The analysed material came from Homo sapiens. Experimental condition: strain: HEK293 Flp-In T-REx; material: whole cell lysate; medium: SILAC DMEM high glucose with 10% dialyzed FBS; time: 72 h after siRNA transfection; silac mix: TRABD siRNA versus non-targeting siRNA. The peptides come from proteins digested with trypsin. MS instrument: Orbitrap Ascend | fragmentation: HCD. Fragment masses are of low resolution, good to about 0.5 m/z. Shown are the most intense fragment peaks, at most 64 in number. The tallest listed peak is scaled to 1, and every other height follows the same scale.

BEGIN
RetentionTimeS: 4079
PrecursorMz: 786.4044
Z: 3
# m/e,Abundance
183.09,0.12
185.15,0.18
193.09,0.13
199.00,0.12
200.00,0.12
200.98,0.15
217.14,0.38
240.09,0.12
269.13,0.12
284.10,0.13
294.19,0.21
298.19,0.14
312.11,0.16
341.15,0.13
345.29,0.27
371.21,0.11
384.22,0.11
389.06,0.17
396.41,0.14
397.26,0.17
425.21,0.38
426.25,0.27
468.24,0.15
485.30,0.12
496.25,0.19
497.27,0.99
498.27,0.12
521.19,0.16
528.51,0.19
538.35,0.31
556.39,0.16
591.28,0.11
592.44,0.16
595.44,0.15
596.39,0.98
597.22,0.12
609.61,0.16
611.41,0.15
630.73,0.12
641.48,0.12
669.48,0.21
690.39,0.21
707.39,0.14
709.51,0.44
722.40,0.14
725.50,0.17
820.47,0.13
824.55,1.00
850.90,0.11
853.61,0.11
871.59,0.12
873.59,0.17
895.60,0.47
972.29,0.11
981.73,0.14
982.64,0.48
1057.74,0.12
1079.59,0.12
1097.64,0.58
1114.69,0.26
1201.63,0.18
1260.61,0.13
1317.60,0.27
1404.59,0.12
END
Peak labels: y1 +R[Label:13C(6)15N(4)] 185.15, y2 +L 298.19, y4 +AQ 497.27, y5 +V 596.39, y6 +L 709.51, y7 +D 824.55, y8 +A 895.60, y9 +S 982.64, y12 +GYD 1317.60, b5 556.39, b6 +I 669.48, b4-H2O 425.21, b5-H2O 538.35, a2 217.14, a6 641.48, y11^2+ or b12^2+ 630.73, y10-H2O or b11-H2O 1079.59, y10 or b11 1097.64, y11 or b12 1260.61, y4 iso1 498.27, y5 iso1 597.22
Suggested sequence: MLPTIIADNAGYDSADLVAQLR[Label:13C(6)15N(4)]
Probability: 99%
Other candidates: none in contention
Modified residues: a heavy SILAC label on R22
Molecular formula: C96[13C]6H167N23[15N]4O34S
Precursor error: -2.5 ppm
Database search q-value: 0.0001
Protein's organism: Homo sapiens
Precursor neutral mass: 2356.191 Da